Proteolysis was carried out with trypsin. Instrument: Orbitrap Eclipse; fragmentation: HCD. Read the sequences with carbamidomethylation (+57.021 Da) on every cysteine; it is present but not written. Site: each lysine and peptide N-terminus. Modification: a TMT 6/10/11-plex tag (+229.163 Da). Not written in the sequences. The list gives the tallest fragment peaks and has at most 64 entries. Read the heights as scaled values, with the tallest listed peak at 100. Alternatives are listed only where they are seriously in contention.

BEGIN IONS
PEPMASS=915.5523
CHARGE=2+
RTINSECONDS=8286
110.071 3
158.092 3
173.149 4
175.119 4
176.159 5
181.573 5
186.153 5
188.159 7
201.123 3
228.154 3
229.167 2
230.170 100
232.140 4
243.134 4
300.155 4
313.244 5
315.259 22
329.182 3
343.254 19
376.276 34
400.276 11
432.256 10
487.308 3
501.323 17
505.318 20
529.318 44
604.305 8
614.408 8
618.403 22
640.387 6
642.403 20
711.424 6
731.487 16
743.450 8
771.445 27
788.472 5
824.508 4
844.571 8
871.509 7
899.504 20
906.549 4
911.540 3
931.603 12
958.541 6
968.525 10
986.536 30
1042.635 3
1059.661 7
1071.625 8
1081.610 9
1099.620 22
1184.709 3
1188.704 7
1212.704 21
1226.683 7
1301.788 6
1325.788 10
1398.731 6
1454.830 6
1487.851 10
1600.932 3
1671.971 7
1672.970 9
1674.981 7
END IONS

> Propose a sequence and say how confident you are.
{"IGELEQSLLLEK": "99%"}

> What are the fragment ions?
376.276 -> y1; 505.318 -> y2; 618.403 -> y3; 731.487 -> y4; 844.571 -> y5; 931.603 -> y6; 1059.661 -> y7; 1188.704 -> y8; 1301.788 -> y9; 1487.851 -> y11; 343.254 -> b1; 400.276 -> b2; 529.318 -> b3; 642.403 -> b4; 771.445 -> b5; 899.504 -> b6; 986.536 -> b7; 1099.620 -> b8; 1212.704 -> b9; 1325.788 -> b10; 1454.830 -> b11; 487.308 -> y2-H2O; 1042.635 -> y7-NH3; 968.525 -> b7-H2O; 1081.610 -> b8-H2O; 315.259 -> a1; 501.323 -> a3; 614.408 -> a4; 743.450 -> a5; 871.509 -> a6; 958.541 -> a7; 1071.625 -> a8; 1184.709 -> a9; 906.549 -> prec-H2O++; 201.123 -> SL internal; 243.134 -> EL internal; 300.155 -> GEL internal; 329.182 -> QSL internal; 230.170 -> cleaved tag

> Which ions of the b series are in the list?
b1, b2, b3, b4, b5, b6, b7, b8, b9, b10 and b11.

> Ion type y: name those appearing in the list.
y1, y2, y3, y4, y5, y6, y7, y8, y9 and y11.

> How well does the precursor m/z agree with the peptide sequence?
With a calculated m/z of 915.5531, the error comes to -0.8 ppm.